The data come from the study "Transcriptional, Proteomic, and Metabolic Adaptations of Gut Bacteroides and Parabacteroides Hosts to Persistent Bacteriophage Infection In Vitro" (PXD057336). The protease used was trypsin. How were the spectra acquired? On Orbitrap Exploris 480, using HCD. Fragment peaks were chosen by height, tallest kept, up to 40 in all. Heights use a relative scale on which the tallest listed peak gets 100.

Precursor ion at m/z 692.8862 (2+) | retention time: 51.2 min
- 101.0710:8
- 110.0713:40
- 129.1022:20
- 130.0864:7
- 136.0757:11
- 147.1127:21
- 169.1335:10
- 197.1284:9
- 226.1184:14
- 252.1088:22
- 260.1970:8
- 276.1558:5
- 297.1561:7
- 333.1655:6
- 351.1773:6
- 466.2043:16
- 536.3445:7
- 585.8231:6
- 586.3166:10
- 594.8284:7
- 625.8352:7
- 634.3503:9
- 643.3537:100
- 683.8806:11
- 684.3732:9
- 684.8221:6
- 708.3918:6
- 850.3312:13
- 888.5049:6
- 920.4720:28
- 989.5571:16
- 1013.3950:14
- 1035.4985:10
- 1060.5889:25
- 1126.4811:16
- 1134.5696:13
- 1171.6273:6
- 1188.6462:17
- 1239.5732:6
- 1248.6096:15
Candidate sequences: {"VPQATELEKLEK": "99%"}
PTMs: none
Formula: C61H105N15O21
Theoretical neutral mass: 1383.7609 Da
Mass error: -2.2 ppm
Matched intensity: 56%
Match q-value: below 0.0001
Protein match: Biopolymer transporter ExbD (DW712_06355, A0A139KNY0)
Residues: 48-59
Observed mass: 1383.758 Da
Residues whose order the peaks leave open: E6-L10
Assigned peaks: 147.1127 (y1+), 276.1558 (y2+), 888.5049 (y7+), 989.5571 (y8+), 1060.5889 (y9+), 1188.6462 (y10+), 594.8284 (y10++), 643.3537 (y11++), 197.1284 (b2+), 129.1022 (y1-H2O+), 130.0864 (y1-NH3+), 1171.6273 (y10-NH3+), 585.8231 (y10-H2O++), 586.3166 (y10-NH3++), 634.3503 (y11-H2O++), 169.1335 (a2+), 683.8806 (prec-H2O++), 684.3732 (prec-NH3++), 226.1184 (int(PQ)), 297.1561 (int(PQA)), 101.0710 (Imm-Q)
Another precursor seems to contribute: HNVDPDGDYLIK (2+), giving 252.1088 (b2+), 260.1970 (y2+), 351.1773 (b3+), 466.2043 (b4+), 536.3445 (y4+), 708.3918 (y6+), 850.3312 (b8+), 920.4720 (y8+), 1013.3950 (b9+), 1035.4985 (y9+), 1126.4811 (b10+), 1134.5696 (y10+), 1248.6096 (y11+)